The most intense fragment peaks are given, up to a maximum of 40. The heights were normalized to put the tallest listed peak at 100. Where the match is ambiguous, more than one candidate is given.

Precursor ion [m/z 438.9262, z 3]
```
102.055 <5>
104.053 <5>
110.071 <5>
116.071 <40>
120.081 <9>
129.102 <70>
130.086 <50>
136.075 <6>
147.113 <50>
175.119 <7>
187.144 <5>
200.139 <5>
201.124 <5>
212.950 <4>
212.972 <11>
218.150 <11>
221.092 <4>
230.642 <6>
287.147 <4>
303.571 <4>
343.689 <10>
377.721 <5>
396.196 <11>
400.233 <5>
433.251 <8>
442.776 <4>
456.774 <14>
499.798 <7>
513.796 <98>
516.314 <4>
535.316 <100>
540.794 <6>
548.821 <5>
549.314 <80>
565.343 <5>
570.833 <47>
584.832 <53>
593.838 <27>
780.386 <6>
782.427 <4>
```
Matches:
1) FRRPELLNAAK (0.99)
PTMs: none
Mass error: -0.0 ppm
Explained intensity: 61%
Cleavages seen: 7 of 10
Protein match: N-acylglucosamine 2-epimerase (RENBP, Q2KIS1)
Residues: 75-85
Order not shown by the fragments: F1-R3, P4-E5
Interpreted peaks: 147.113 y1; 218.150 y2; 516.314 y5; 230.642 b3(2+); 343.689 b5(2+); 400.233 b6(2+); 456.774 b7(2+); 513.796 b8(2+); 549.314 b9(2+); 584.832 b10(2+); 129.102 y1-H2O; 130.086 y1-NH3; 200.139 y2-H2O; 201.124 y2-NH3; 287.147 b2-NH3; 782.427 b6-NH3; 433.251 prec-NH3(3+); 102.055 immonium E; 120.081 immonium F

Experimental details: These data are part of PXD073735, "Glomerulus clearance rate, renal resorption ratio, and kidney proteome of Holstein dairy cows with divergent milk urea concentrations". Species: Bos taurus. For digestion, trypsin was used. MS instrument: Q Exactive HF.